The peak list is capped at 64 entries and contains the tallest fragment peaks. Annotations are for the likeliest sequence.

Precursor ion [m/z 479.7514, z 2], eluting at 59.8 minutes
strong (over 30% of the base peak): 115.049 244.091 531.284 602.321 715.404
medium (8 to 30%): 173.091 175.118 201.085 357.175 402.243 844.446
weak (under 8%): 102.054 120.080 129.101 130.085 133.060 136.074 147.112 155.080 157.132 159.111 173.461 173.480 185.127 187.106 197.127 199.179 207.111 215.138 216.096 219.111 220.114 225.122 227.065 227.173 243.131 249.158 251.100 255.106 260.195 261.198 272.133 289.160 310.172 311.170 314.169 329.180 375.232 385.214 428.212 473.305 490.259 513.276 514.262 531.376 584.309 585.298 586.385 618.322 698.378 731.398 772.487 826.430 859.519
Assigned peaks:
- 175.12: y1
- 531.28: y4
- 602.32: y5
- 715.40: y6
- 844.45: y7
- 244.09: b2
- 357.18: b3
- 428.21: b4
- 272.13: y2-H2O
- 385.21: y3-H2O
- 513.28: y4-H2O
- 514.26: y4-NH3
- 584.31: y5-H2O
- 585.30: y5-NH3
- 698.38: y6-NH3
- 826.43: y7-H2O
- 227.07: b2-NH3
- 216.10: a2
- 329.18: a3
- 157.13: int(IA-CO)
- 185.13: int(IA)
- 215.14: int(EI-CO)
- 225.12: int(EI-H2O)
- 243.13: int(EI)
- 314.17: int(EIA)
- 102.05: imm. E
Leading candidate: NEIAQIDR
Certainty: tentative
Other possibilities: NEIQAIDR (speculative)
Neutral mass: 957.488 Da

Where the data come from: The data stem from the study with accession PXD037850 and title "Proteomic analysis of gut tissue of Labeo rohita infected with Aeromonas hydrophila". The sample was obtained from Labeo rohita. Proteomic comparison of intestine tissue of Labeo rohita (rohu) infected with Aeromonas hydrophila versus PBS-injected controls, sampled 48 hours after challenge. Label-free discovery proteomics on four pooled samples per group, with targeted SRM validation. The sample: material: intestine tissue; treatment: vehicle (PBS injection); time: 48 hours post infection. The protease here was trypsin. The fragmentation method was HCD, and the measurements were made on Orbitrap Fusion.